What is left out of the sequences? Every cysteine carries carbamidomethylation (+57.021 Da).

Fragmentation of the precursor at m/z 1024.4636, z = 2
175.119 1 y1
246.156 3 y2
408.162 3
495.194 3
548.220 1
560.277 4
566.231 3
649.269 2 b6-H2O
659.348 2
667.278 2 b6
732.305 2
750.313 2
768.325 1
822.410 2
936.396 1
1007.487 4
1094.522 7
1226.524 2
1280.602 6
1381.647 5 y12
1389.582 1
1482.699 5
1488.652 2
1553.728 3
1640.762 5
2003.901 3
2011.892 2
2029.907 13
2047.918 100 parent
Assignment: M[Oxidation]VT[Formyl]YAGADKESGQFSWAR 25%; [Formyl]-M[Oxidation]VTYAGADKESGQFSWAR 15%

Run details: Species of origin: Pseudomonas aeruginosa BWHPSA046. Sample conditions: strain: PAO1; material: total cell lysate; extract: streptavidin enrichment of desthiobiotin-clicked proteins. The proteins underwent trypsin digestion. Measured on Q Exactive Plus. Processing: isotope clusters collapsed and converted to charge 1; other peaks left as measured.